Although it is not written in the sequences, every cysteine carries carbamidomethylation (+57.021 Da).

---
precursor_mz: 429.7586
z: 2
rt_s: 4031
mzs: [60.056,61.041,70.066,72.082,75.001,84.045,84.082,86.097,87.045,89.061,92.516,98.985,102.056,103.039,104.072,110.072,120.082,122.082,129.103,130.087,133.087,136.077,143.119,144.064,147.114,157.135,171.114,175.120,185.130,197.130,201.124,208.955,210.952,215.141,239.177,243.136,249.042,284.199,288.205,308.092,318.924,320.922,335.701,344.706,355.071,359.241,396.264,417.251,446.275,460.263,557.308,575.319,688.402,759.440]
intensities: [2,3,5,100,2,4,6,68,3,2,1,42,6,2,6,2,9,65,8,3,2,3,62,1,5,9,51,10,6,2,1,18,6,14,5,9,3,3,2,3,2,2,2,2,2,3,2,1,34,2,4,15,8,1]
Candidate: VALESALR
Probability correct: 0.99
Modified residues: none; Chemical formula: C37H67N11O12; Intensity explained: 65%; Cleavages seen: 7 of 7; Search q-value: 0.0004; Measured neutral mass: 857.503 Da; Order taken from the database: none
Matched peaks: 72.08 -> imm V, 86.10 -> imm L/I, 143.12 -> a2+, 171.11 -> b2+, 446.28 -> y4+, 575.32 -> y5+, 215.14 -> int LE-CO, 175.12 -> y1+, 243.14 -> int LE, 157.14 -> int AL-CO, 688.40 -> y6+, 185.13 -> int AL, 102.06 -> imm E, 84.05 -> imm E-H2O, 557.31 -> y5-H2O+, 284.20 -> b3+, 359.24 -> y3+, 344.71 -> y6++, 335.70 -> y6-H2O++, 288.21 -> y2+, 759.44 -> y7+

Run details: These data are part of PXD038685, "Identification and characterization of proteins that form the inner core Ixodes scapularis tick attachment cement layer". The study's record names Ixodes scapularis and Oryctolagus cuniculus. Sample conditions: extract: urea protein extract, trypsin digest. Enzymatic digestion was performed using trypsin. Spectra were acquired on Q Exactive HF.